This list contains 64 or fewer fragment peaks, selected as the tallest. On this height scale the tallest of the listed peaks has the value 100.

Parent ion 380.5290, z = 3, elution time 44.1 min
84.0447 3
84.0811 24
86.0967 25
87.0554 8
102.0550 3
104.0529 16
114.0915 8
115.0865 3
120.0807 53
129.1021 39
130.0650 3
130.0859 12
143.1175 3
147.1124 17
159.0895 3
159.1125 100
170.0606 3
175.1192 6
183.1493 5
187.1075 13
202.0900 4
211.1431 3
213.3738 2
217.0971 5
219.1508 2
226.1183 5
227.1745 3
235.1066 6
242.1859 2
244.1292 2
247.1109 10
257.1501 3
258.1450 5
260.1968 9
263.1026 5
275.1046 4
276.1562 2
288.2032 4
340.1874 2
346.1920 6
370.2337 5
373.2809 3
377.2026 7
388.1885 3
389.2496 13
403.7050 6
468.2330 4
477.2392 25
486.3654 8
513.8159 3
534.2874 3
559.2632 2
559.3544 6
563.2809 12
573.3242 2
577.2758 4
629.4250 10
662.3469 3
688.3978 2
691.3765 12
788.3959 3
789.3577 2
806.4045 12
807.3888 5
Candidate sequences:
  SVFDKWTEK, confident
Mods: none
Explained intensity: 65%
Cleavages seen: 7 of 8
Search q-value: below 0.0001
Observed mass: 1138.565 Da
Residues the ladder does not order: S1-V2
What each peak is:
mz,ion
159.1125,a2
120.0807,F immonium
129.1021,y1-H2O
477.2392,y7++
84.0811,K-NH3 immonium
147.1124,y1
187.1075,b2
806.4045,y6
691.3765,y5
130.0859,y1-NH3
563.2809,y4
377.2026,y3
403.7050,y6++
235.1066,FD-CO internal
346.1920,y5++
263.1026,FD internal
258.1450,y2-H2O
577.2758,FDKW internal
468.2330,y7-H2O++
102.0550,E immonium
84.0447,E-H2O immonium
159.0895,W immonium
788.3959,y6-H2O
244.1292,DK internal
276.1562,y2

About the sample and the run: organism=Maribacter sp. MAR_2009_72. Sample details: strain: MAR_2009_72 (DSM 29384); material: cells; medium: HaHa_100V with 0.3 g/L casamino acids; treatment: galactose; dose: 2 g/L; time: harvest at OD600 0.25. Proteins were cut into peptides with trypsin. MS/MS on Q Exactive HF, fragmentation by HCD.